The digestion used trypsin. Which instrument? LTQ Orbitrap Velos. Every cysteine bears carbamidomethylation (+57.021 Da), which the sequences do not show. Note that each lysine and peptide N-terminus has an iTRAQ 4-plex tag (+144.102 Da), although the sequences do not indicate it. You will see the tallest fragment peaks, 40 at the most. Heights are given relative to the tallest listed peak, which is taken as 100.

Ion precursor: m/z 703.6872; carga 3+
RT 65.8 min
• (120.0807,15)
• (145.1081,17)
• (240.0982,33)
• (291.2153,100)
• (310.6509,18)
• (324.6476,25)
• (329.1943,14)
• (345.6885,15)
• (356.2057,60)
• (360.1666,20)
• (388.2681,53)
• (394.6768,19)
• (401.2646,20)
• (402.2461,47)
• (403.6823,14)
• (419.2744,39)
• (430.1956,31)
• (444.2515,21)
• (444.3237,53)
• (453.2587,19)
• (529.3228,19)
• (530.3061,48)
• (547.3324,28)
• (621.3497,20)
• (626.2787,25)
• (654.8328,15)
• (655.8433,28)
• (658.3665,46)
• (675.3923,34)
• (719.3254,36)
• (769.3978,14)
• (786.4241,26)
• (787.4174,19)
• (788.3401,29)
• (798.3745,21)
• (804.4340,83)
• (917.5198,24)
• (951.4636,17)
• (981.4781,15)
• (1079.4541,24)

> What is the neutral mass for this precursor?
Applying (m/z − 1.00728) × 3 yields 2108.040 Da.

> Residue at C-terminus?
Lysine (K).

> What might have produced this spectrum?
AAS[Phospho]PPASASDLIEQQQK (very high, 99%)

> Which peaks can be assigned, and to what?
291.2153: y1, 804.4340: y5, 356.2057: b3-H3PO4, 530.3061: y3-NH3, 402.2461: y2-NH3, 658.3665: y4-NH3, 419.2744: y2, 719.3254: b6, 675.3923: y4, 788.3401: b7-H2O, 547.3324: y3, 786.4241: y5-H2O, 1079.4541: b10, 917.5198: y6, 621.3497: b6-H3PO4, 401.2646: y2-H2O, 453.2587: b4-H3PO4, 529.3228: y3-H2O, 145.1081: whole tag, 981.4781: b10-H3PO4

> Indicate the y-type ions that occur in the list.
y1, y2, y3, y4, y5 and y6.